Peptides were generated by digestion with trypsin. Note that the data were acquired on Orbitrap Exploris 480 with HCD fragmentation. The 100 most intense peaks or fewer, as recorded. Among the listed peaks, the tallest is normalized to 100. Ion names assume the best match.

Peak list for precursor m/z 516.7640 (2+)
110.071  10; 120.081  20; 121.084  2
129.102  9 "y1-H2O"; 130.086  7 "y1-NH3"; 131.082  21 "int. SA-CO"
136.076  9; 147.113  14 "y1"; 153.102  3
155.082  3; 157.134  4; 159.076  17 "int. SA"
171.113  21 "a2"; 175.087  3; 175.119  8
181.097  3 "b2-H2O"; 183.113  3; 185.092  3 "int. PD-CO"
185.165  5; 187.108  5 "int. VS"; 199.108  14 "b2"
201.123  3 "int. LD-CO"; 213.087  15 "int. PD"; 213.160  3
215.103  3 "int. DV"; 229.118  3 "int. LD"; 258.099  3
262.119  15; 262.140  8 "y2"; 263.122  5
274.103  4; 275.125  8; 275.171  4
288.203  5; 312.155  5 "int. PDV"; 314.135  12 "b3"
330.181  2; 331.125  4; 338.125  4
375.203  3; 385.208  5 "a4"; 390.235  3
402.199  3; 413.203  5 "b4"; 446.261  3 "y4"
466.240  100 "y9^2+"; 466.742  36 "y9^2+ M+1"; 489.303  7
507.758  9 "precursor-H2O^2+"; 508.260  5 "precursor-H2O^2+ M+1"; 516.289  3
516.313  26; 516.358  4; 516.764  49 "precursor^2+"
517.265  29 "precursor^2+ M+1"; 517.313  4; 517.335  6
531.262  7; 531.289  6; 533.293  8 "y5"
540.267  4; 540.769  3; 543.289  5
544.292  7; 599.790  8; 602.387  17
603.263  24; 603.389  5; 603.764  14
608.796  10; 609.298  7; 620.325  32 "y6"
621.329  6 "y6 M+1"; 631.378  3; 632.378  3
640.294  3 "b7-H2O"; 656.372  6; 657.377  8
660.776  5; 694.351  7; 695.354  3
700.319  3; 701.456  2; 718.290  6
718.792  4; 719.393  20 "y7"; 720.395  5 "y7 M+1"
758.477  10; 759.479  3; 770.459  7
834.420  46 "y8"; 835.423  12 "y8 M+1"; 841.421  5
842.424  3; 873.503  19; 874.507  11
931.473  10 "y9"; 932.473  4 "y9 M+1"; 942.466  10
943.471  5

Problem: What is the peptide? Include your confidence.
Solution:
- TPDVSSALDK [99%]

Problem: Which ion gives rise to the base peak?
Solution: mz=466.240; ion=y9^2+; description=the last 9 residues (PDVSSALDK), charge 2+